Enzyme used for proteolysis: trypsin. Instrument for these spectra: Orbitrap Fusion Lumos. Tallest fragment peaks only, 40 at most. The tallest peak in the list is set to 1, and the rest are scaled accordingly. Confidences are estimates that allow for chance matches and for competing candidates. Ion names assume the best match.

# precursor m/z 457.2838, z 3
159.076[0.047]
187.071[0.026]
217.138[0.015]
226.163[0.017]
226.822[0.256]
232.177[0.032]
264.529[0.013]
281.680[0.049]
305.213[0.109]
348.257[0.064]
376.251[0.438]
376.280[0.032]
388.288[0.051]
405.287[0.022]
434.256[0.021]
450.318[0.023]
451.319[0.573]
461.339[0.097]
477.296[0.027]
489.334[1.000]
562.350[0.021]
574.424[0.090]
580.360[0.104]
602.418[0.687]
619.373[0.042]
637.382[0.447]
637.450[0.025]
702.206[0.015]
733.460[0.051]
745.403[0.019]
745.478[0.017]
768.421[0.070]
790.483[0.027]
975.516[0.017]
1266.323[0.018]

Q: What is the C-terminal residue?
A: Residue: lysine (K).

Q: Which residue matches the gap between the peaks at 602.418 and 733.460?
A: Observed 131.042, residue mass 131.040, matched to methionine (M).

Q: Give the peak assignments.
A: 451.319 is y1 | 226.163 is y1 2+ | 580.360 is y2 | 637.382 is y3 | 768.421 is y4 | 376.251 is b1 | 489.334 is b2 | 602.418 is b3 | 733.460 is b4 | 790.483 is b5 | 562.350 is y2-H2O | 281.680 is y2-H2O 2+ | 619.373 is y3-H2O | 348.257 is a1 | 461.339 is a2 | 574.424 is a3 | 159.076 is int(GE-CO) | 187.071 is int(GE) | 305.213 is tag ion

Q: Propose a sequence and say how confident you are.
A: (tmtpro)-ALLMGEK(tmtpro) (prob. 98%)

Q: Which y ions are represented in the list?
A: y1, y2, y3 and y4.